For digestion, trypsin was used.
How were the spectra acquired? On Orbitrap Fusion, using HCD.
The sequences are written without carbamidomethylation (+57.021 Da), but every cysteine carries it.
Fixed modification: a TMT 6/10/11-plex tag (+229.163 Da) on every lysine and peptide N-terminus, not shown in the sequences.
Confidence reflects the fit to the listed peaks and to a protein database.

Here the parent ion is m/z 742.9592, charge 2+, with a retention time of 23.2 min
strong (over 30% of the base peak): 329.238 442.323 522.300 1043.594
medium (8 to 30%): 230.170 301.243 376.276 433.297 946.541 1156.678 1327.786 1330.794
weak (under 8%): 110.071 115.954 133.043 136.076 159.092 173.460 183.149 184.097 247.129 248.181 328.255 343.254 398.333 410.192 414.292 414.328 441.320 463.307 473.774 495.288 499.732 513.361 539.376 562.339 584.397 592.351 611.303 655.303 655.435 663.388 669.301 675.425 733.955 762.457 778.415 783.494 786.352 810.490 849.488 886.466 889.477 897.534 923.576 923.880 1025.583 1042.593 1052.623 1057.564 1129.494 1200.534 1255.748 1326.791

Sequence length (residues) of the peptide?
10 residues.

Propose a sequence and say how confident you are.
#1 VLPPSSLEGK (99%)

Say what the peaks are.
mz,ion
230.170,intact tag
301.243,a1
329.238,b1
376.276,y1
414.328,a2
433.297,y2
442.323,b2
473.774,y7^2
522.300,y8^2
539.376,b3
562.339,y3
611.303,internal PPSSLE
675.425,y4
733.955,prec-18^2
762.457,y5
810.490,b6
849.488,y6
923.576,b7
946.541,y7
1025.583,y8-18
1043.594,y8
1052.623,b8
1156.678,y9

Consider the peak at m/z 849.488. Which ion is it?
Peak at m/z 849.488, assigned y6: the last 6 residues (SSLEGK), charge 1+.

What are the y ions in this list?
y1, y2, y3, y4, y5, y6, y7, y8 and y9.

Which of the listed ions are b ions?
b1, b2, b3, b6, b7 and b8.